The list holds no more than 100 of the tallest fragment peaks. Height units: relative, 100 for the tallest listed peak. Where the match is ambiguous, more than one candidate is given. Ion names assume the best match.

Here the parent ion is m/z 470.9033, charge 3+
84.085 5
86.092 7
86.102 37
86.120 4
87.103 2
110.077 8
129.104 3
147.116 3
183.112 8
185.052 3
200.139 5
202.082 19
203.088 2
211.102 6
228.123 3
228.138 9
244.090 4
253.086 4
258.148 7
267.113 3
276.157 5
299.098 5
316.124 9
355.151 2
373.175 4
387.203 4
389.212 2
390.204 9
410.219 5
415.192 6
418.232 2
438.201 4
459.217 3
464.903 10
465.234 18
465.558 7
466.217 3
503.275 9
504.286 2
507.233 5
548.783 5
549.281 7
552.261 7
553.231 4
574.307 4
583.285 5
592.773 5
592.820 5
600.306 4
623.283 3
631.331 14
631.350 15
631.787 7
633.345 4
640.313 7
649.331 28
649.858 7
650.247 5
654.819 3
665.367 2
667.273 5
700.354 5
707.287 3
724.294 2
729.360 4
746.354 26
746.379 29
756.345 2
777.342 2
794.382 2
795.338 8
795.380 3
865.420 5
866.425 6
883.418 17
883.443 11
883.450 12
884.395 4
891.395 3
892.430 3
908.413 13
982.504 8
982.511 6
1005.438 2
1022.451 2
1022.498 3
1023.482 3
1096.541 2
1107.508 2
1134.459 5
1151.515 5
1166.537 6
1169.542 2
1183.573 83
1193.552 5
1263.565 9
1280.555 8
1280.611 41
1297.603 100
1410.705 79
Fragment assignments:
- 147.116: y1
- 276.157: y2
- 390.204: y3
- 503.275: y4
- 631.350: y6
- 746.379: y7
- 883.418: y8
- 982.504: y9
- 1096.541: y10
- 548.783: y10^2
- 1183.573: y11
- 1297.603: y12
- 228.138: b2
- 908.413: b9
- 129.104: y1-H2O
- 258.148: y2-H2O
- 373.175: y3-NH3
- 729.360: y7-NH3
- 865.420: y8-H2O
- 1166.537: y11-NH3
- 583.285: y11-H2O^2
- 1280.611: y12-NH3
- 640.313: y12-H2O^2
- 891.395: b9-NH3
- 200.139: a2
- 464.903: prec-H2O^3
- 465.234: prec-NH3^3
- 1410.705: prec
- 202.082: NS internal
Proposed peptide: INSNVHN[Deamidated]GAINEK
Assignment confidence: 0.99
Alternatives: none
PTMs: deamidation on N7 | Precursor mass error: -1.3 ppm | Matched intensity: 56% | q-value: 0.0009 | Protein match: Cytotoxin associated protein A (cagA, F8V3M1) | Position in protein: 1100-1112 | Precursor neutral mass: 1409.688 Da | Order taken from the database: G8-A9

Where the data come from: Sample details: organism: Helicobacter pylori. Digestion: trypsin.